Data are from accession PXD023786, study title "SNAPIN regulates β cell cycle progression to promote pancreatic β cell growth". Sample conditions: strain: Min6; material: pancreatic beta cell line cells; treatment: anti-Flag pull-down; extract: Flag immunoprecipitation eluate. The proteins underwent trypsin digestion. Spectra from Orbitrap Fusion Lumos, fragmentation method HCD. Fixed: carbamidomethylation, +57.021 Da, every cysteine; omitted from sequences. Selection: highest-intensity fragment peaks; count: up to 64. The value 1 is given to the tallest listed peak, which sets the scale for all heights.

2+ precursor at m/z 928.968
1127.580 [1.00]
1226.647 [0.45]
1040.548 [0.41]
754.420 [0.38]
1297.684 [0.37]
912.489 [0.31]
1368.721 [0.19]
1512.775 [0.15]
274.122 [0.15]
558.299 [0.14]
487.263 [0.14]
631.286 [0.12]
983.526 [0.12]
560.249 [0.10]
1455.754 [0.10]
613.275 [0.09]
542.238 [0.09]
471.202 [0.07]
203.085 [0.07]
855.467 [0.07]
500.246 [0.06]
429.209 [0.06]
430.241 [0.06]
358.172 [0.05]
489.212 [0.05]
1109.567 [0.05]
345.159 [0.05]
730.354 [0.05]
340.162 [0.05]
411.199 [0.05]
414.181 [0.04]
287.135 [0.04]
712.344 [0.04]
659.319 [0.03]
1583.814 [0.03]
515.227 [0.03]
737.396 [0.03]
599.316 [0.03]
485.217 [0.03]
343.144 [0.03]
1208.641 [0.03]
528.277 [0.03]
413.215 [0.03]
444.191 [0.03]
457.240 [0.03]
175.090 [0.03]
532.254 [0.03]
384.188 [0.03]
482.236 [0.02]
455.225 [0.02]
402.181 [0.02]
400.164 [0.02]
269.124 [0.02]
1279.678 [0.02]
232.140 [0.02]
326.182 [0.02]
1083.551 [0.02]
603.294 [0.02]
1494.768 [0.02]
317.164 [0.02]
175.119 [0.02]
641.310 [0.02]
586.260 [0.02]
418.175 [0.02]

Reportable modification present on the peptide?
Modifications to report: none.

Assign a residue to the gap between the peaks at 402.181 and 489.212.
Subtraction gives 87.031, which matches the residue mass of serine (S) (87.032).

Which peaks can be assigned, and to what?
175.119 y1 +R, 232.140 y2 +G, 430.241 y4 +PT, 487.263 y5 +G, 558.299 y6 +A, 754.420 y8 +PV, 855.467 y9 +T, 912.489 y10 +G, 983.526 y11 +A, 1040.548 y12 +G, 1127.580 y13 +S, 1226.647 y14 +V, 1297.684 y15 +A, 1368.721 y16 +A, 1455.754 y17 +S, 1512.775 y18 +G, 1583.814 y19 +A, 203.085 b2 +MA, 274.122 b3 +A, 345.159 b4 +A, 402.181 b5 +G, 489.212 b6 +S, 560.249 b7 +A, 631.286 b8 +A, 730.354 b9 +V, 413.215 y4-NH3, 737.396 y8-NH3, 1109.567 y13-H2O, 1208.641 y14-H2O, 1279.678 y15-H2O, 1494.768 y18-H2O, 471.202 b6-H2O, 542.238 b7-H2O, 613.275 b8-H2O, 712.344 b9-H2O, 175.090 a2, 317.164 a4, 532.254 a7, 603.294 a8, 287.135 internal AAGS

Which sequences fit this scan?
MAAAGSAAVSGAGTPVAGPTGR 99%

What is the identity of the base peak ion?
m/z 1127.580 is assigned as y13, that is, the last 13 residues (SGAGTPVAGPTGR), charge 1+.

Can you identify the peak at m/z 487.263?
m/z 487.263 represents y5, namely the last 5 residues (GPTGR), charge 1+.

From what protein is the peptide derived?
SNARE-associated protein Snapin (Snapin, Q9Z266), residues 1 to 22.